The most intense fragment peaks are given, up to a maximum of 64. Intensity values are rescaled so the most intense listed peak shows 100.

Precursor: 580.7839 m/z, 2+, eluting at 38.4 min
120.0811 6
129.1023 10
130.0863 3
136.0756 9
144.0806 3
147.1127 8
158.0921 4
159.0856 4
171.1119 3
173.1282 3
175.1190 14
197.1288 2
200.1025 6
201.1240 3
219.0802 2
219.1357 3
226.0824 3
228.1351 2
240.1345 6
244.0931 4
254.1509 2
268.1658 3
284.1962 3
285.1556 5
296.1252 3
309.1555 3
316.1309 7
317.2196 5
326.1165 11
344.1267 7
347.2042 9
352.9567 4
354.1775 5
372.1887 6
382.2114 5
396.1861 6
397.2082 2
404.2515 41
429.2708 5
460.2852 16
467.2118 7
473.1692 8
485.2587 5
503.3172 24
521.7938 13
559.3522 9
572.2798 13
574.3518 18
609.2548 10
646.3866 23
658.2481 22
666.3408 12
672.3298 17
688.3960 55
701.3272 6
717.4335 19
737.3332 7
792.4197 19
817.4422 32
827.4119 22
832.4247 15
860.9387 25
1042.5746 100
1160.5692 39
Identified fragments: 147.1127 is y1 +K | 317.2196 is y3 +VA | 404.2515 is y4 +S | 503.3172 is y5 +V | 574.3518 is y6 +A | 688.3960 is y7 +N | 817.4422 is y8 +E | 344.1267 is b3 +C(+39.99)SL | 473.1692 is b4 +E | 658.2481 is b6 +NA | 129.1023 is y1-H2O | 130.0863 is y1-NH3 | 201.1240 is y2-NH3 | 326.1165 is b3-H2O | 316.1309 is a3 | 285.1556 is int NAV | 372.1887 is int NAVS
Proposed peptides:
#1 C(+39.99)SLENAVSVAK | 0.70
#2 other | 0.30

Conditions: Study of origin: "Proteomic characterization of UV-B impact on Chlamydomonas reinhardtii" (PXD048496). Sample species: Chlamydomonas reinhardtii. Experimental condition: material: cells, membrane-enriched pellet; treatment: UV-B; time: 16 h; medium: High Salt Medium. Digestion: trypsin. Analysis was carried out on Q Exactive HF.